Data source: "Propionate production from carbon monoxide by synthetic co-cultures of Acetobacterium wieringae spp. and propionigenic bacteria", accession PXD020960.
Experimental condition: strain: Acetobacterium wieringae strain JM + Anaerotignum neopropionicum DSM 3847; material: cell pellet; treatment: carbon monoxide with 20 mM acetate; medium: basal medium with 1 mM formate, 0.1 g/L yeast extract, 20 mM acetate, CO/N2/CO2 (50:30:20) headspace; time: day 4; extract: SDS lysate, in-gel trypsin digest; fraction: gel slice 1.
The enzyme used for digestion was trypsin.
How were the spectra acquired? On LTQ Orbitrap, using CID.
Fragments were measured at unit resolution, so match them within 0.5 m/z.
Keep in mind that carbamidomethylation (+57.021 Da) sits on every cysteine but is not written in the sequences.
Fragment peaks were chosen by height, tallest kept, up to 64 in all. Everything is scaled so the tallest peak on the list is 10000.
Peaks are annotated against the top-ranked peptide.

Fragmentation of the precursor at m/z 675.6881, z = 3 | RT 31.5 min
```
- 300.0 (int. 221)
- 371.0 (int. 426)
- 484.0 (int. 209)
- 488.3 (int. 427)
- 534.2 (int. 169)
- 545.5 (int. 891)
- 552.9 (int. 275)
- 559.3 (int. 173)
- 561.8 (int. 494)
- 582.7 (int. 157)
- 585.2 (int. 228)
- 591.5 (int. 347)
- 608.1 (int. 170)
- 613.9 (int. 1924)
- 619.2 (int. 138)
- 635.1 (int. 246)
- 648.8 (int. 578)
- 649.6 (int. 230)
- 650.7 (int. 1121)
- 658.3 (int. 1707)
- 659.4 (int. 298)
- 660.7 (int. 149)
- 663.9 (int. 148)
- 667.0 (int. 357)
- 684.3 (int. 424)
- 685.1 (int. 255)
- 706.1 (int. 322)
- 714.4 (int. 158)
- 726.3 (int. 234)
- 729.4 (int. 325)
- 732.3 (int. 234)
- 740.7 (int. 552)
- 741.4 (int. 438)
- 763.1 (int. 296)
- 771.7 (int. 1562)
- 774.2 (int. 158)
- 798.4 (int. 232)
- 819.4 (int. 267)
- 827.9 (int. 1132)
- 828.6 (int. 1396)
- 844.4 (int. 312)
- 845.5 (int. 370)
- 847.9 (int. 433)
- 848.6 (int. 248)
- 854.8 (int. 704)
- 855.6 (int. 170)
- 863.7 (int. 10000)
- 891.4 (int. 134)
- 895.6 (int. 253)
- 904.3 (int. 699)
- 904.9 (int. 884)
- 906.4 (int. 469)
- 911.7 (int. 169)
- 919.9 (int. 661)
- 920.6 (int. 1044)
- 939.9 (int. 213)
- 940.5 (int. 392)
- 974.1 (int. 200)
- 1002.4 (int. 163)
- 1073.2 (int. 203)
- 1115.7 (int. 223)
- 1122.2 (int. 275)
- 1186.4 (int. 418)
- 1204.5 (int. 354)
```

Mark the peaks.
545.5 y5, 658.3 y6 +I, 729.4 y7 +A, 844.4 y8 +D, 650.7 y12(2+), 771.7 y14(2+) +NQ, 827.9 y15(2+) +L, 863.7 y16(2+) +A, 919.9 y17(2+) +I, 613.9 y17(3+), 300.0 b3 +DAI, 371.0 b4 +A, 726.3 b7 +LNQ, 648.8 b12(2+), 684.3 b13(2+) +A, 798.4 b15(2+) +ID, 847.9 b16(2+) +V, 904.9 b17(2+) +L, 939.9 b18(2+) +A, 659.4 y6+i

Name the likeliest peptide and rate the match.
DAIALNQPDKDDAIDVLAK, confident, 99%